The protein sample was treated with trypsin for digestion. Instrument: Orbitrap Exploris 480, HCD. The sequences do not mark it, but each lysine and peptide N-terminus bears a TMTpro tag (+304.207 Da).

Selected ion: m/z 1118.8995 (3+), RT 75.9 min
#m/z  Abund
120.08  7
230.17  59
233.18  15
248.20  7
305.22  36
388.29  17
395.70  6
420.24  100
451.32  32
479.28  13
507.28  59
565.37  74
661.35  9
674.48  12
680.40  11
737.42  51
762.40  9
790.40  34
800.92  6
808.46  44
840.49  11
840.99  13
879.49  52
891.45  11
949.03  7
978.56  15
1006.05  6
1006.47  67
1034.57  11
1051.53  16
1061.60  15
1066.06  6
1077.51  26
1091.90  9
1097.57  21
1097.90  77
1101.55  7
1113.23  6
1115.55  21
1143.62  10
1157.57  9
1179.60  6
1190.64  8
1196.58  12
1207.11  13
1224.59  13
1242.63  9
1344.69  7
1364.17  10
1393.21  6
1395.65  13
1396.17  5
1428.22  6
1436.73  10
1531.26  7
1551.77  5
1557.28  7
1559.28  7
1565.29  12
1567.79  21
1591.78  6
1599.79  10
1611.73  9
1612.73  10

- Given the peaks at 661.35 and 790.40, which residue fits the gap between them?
  The residue matching the gap of 129.05 is glutamate (E), residue mass 129.04.

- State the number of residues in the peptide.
  24 residues in total.

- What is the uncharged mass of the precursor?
  3353.677 Da, i.e. (m/z − 1.00728) × 3.

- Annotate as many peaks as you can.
  120.08  immonium F
305.22  cleaved tag
420.24  b(1)
451.32  y(1)
479.28  a(2)
507.28  b(2)
565.37  y(2)
661.35  b(4)
680.40  y(3)
737.42  y(4)
762.40  a(5)
790.40  b(5)
808.46  y(5)
879.49  y(6)
891.45  b(6)
978.56  y(7)
1006.47  b(7)
1061.60  y(8)-CH4SO
1066.06  y(15) 2+
1077.51  b(8)
1097.57  prec-CH4SO 3+
1097.90  prec-CH4SO 3+ isotope
1113.23  prec-NH3 3+
1115.55  b(16) 2+
1190.64  y(9)-CH4SO
1196.58  a(9)
1224.59  b(9)
1395.65  b(11)
1611.73  b(13)
1612.73  b(13) isotope

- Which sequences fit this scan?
  DSPGETDAFGNSEGKEM[Oxidation]VAAGDNK
Assignment confidence: 99%
Competing matches: none

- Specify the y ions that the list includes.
  y1, y2, y3, y4, y5, y6, y7 and y15.